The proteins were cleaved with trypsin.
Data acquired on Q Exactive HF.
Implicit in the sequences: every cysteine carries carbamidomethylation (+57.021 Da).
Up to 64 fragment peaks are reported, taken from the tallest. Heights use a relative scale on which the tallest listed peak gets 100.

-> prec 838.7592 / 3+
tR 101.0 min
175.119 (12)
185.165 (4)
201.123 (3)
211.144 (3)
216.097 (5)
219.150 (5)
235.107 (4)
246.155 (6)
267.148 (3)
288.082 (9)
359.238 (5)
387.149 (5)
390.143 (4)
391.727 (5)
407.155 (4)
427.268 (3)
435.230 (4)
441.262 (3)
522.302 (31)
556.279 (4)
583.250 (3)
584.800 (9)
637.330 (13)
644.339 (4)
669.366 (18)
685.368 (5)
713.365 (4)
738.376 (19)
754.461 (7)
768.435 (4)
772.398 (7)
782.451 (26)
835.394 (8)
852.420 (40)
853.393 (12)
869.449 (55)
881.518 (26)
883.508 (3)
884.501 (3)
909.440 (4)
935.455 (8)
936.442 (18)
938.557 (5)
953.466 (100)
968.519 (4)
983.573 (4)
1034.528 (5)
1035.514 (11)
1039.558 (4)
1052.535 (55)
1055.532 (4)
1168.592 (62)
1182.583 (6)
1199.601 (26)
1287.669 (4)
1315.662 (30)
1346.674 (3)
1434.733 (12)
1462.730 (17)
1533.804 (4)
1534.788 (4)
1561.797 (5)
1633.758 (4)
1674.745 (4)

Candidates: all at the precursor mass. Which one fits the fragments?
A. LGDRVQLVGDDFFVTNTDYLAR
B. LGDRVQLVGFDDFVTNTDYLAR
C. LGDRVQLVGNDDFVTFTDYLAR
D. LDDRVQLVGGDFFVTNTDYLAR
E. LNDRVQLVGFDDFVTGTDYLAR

A = LGDRVQLVGDDFFVTNTDYLAR. The matched b and y ions number 22 for A, 20 for B, 13 for C, 16 for D and 7 for E.

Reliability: confident
Ions assigned:
- y1, 175.119
- y2, 246.155
- y3, 359.238
- y4, 522.302
- y5, 637.330
- y6, 738.376
- y7, 852.420
- y8, 953.466
- y9, 1052.535
- y10, 1199.601
- y11, 1346.674
- y14, 1633.758
- b6, 669.366
- b7, 782.451
- b7²⁺, 391.727
- b8, 881.518
- b8²⁺, 441.262
- b11, 1168.592
- b11²⁺, 584.800
- b12, 1315.662
- b13, 1462.730
- b14, 1561.797
- y7-NH3, 835.394
- y8-H2O, 935.455
- y8-NH3, 936.442
- y9-H2O, 1034.528
- y9-NH3, 1035.514
- y10-NH3, 1182.583
- b14-H2O²⁺, 772.398
- a12, 1287.669
- a13, 1434.733
- a14, 1533.804
- internal VT, 201.123
- internal TN, 216.097
- internal GDD, 288.082
- internal VGDD, 387.149